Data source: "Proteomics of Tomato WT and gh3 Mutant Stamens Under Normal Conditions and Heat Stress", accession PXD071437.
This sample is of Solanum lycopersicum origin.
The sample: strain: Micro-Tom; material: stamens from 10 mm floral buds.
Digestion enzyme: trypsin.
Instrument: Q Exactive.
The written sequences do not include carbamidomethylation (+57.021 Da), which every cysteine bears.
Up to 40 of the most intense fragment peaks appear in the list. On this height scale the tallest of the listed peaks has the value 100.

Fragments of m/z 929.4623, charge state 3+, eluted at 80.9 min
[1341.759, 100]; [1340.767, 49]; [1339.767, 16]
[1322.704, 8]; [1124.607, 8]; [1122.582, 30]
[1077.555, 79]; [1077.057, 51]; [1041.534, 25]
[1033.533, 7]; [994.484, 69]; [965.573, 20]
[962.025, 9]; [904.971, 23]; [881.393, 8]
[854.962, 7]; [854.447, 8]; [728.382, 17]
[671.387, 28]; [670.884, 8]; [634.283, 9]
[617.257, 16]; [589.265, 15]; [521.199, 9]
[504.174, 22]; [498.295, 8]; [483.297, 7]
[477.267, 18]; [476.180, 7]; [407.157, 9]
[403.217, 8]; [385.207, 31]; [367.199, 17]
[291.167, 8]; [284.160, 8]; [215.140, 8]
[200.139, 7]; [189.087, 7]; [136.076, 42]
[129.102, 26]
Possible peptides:
#1 AGYDNIACITSGLQTVKPGTFDSVGSK | 0.90
Chemical formula: C120H192N32O42S; Theoretical neutral mass: 2785.3593 Da; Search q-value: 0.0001; Organism: Solanum lycopersicum; Precursor neutral mass: 2785.365 Da; Residues whose order the peaks leave open: A1-D4, C8-I9, S11-Q14, T15-V16, P18-D22, S23-V24, G25-K27
Peak assignments:
y21 2+ M+1: 1077.555
y10: 994.484
y21 2+: 1077.057
imm(Y): 136.076
y11: 1122.582
y1-H2O: 129.102
y20 2+: 1041.534
y18 2+: 904.971
b5-NH3: 504.174
y5: 477.267
b6-NH3: 617.257
b4: 407.157
b5: 521.199
b6: 634.283
internal IT: 215.140
y13: 1322.704
y17 2+: 854.447
y3: 291.167
internal TS: 189.087